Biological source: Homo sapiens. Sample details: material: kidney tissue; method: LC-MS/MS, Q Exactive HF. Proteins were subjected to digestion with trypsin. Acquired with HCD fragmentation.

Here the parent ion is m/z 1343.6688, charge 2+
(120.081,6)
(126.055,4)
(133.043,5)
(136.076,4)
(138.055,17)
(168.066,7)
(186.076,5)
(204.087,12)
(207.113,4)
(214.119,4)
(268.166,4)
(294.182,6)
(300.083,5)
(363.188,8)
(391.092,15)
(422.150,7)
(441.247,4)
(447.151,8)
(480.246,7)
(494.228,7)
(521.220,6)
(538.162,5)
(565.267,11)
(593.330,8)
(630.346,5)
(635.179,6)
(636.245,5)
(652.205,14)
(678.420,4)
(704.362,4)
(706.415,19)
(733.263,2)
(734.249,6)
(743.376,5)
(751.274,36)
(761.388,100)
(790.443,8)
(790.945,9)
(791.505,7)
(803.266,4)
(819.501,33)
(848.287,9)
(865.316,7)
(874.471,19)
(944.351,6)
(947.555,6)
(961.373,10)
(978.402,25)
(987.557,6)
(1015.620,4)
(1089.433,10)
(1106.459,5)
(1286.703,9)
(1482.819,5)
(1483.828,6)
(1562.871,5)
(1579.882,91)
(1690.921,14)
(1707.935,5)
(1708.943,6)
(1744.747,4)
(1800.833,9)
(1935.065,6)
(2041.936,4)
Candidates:
1. DDC[+57.0215]FNVNIQPPVGELLLPVAMSEK selected as M+1 (90%)
Mods: carbamidomethylation on C3; Share of listed intensity explained: 74%; Bonds covered: 15 of 23; Species: Homo sapiens; Residues whose order the peaks leave open: D1-C3, P11-V12, G13-L15, P18-V19, S22-K24
Explained peaks: [(761.388, "y7"), (1579.882, "y15"), (751.274, "b6"), (978.402, "b8"), (874.471, "y8"), (391.092, "b3"), (1690.921, "y16-NH3"), (652.205, "b5"), (565.267, "y5"), (1089.433, "b9-NH3"), (961.373, "b8-NH3"), (1286.703, "y12"), (848.287, "b7-NH3"), (790.945, "y15++ iso1"), (790.443, "y15++"), (593.330, "int(PPVGEL)"), (363.188, "y3"), (480.246, "int(PPVGE)"), (422.150, "int(C[+57.0215]FN)"), (865.316, "b7"), (494.228, "y4"), (734.249, "b6-NH3"), (635.179, "b5-NH3"), (1483.828, "y14 iso1"), (521.220, "int(C[+57.0215]FNV)"), (294.182, "int(PPV)"), (120.081, "imm(F)"), (1708.943, "y16 iso1"), (987.557, "y9"), (1935.065, "y18"), (1482.819, "y14"), (1106.459, "b9"), (743.376, "y7-H2O"), (538.162, "b4"), (133.043, "imm(C(cam))"), (1707.935, "y16"), (214.119, "int(NV)"), (441.247, "int(NVNI)"), (268.166, "int(PVA)"), (733.263, "b6-H2O")]